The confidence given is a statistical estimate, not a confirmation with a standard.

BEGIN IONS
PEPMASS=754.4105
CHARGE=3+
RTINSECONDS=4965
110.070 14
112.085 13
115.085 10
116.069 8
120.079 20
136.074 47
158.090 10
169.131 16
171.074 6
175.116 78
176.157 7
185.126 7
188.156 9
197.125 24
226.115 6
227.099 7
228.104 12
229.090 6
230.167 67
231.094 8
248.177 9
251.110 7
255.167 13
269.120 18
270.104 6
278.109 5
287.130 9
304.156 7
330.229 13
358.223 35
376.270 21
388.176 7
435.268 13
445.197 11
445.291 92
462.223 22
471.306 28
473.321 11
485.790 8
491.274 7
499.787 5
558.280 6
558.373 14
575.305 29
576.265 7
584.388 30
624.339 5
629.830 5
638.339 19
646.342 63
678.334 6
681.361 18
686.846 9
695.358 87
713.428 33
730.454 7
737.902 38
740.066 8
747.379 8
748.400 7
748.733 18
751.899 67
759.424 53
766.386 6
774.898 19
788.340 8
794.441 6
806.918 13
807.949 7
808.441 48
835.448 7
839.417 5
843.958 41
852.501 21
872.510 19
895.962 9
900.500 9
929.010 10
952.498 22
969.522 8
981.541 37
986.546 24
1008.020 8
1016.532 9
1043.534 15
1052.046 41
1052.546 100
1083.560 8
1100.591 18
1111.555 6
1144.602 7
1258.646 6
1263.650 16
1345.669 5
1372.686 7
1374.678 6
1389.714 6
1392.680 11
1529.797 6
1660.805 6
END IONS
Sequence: (tmt)-QILEREYNNLLALGTER (0.99)
Chemical formula: C96[13C]4H166N27[15N]O31; Explained intensity: 65%; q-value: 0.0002; Protein match: Liprin-alpha-2 (Ppfia2, Q8BSS9); Species: Mus musculus; Residues the ladder does not order: none
What each peak is: immonium R-NH3 at 112.085, immonium Y at 136.074, y1-NH3 at 158.090, y1 at 175.116, internal LA at 185.126, internal NN at 229.090, tag ion at 230.167, internal TE at 231.094, internal YN at 278.109, y2-NH3 at 287.130, y2 at 304.156, a1 at 330.229, b1 at 358.223, y3-NH3 at 388.176, b5(2+) at 435.268, y4-NH3 at 445.197, y4 at 462.223, b2 at 471.306, b6-NH3(2+) at 491.274, b6(2+) at 499.787, y5-NH3 at 558.280, y5 at 575.305, b3 at 584.388, b8-NH3(2+) at 629.830, b8(2+) at 638.339, y6 at 646.342, b9-NH3(2+) at 686.846, b9(2+) at 695.358, b4 at 713.428, precursor-H2O(3+) at 748.400, precursor-NH3(3+) at 748.733, b10(2+) at 751.899, y7 at 759.424, y13-NH3(2+) at 766.386, y13(2+) at 774.898, b11(2+) at 808.441, b12-NH3(2+) at 835.448, y14(2+) at 839.417, b12(2+) at 843.958, b5-NH3 at 852.501, y8 at 872.510, y15(2+) at 895.962, b13(2+) at 900.500, b14(2+) at 929.010, y16(2+) at 952.498, y9-NH3 at 969.522, b6-NH3 at 981.541, y9 at 986.546, y10-NH3 at 1083.560, y10 at 1100.591, b7-NH3 at 1144.602, b8-NH3 at 1258.646, y11 at 1263.650, b9-NH3 at 1372.686, y12-H2O at 1374.678, b9 at 1389.714, y12 at 1392.680, y14-NH3 at 1660.805

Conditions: Biological source: Mus musculus. For digestion, trypsin was used. Instrument: Orbitrap Exploris 240, HCD.